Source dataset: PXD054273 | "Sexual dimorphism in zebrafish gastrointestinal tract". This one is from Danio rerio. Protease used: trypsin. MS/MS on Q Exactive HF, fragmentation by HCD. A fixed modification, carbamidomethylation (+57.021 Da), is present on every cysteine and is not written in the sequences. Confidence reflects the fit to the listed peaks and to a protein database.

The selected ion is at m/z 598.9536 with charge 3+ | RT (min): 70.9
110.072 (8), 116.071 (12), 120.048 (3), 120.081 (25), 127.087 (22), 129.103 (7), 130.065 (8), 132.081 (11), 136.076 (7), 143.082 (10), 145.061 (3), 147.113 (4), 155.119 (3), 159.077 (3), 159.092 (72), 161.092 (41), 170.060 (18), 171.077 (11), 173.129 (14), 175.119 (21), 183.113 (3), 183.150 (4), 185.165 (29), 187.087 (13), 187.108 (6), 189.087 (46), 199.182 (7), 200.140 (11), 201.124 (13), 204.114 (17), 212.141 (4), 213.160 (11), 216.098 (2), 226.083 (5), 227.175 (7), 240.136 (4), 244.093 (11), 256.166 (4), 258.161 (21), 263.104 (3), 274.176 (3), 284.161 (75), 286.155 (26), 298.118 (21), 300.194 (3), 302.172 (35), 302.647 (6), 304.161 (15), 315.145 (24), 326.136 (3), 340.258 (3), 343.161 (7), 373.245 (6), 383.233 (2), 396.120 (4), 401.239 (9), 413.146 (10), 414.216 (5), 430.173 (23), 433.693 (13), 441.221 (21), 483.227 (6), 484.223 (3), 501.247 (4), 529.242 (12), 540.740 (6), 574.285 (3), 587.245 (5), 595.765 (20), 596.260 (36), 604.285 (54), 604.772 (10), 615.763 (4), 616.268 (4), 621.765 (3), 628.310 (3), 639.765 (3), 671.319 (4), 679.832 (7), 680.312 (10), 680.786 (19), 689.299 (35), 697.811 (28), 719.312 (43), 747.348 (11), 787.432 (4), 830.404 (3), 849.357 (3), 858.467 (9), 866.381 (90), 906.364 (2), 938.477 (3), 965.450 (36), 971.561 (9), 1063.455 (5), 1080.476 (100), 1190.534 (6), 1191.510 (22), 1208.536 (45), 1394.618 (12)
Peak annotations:
y_1: 175.119
y_2: 304.161
y_3: 441.221
y_4: 604.285
y_4++: 302.647
y_5: 719.312
y_6: 866.381
y_6++: 433.693
y_7: 965.450
y_7++: 483.227
y_8: 1080.476
y_8++: 540.740
y_9: 1208.536
y_9++: 604.772
y_10: 1394.618
y_10++: 697.811
y_11++: 747.348
b_2: 189.087
b_3: 302.172
b_4: 401.239
b_7: 830.404
y_6-NH3: 849.357
y_8-NH3: 1063.455
y_9-H2O: 1190.534
y_9-NH3: 1191.510
y_9-H2O++: 595.765
y_9-NH3++: 596.260
y_10-NH3++: 689.299
b_2-H2O: 171.077
b_3-H2O: 284.161
b_4-H2O: 383.233
a_2: 161.092
a_3: 274.176
a_4: 373.245
SI-CO internal: 173.129
SI-H2O internal: 183.113
IV-CO internal: 185.165
SI internal: 201.124
IV internal: 213.160
QD-CO internal: 216.098
QD internal: 244.093
VW-CO internal: 258.161
FD internal: 263.104
VW internal: 286.155
SIV internal: 300.194
WQ internal: 315.145
QDV internal: 343.161
VWQ internal: 414.216
WQD internal: 430.173
VWQD internal: 529.242
imm. H: 110.072
imm. F: 120.081
imm. Y: 136.076
imm. W: 159.092
Plausible peptides: {"TSIVWQDVFDYHER": "99%"}
Modifications: none
Chemical formula: C82H115N21O25
Theoretical neutral mass: 1793.8373 Da
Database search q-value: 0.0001
Source protein: Beta-hexosaminidase (hexa, A0A8M9PGT9)
Protein's organism: Danio rerio
Neutral mass: 1793.839 Da
Order taken from the database: T1-S2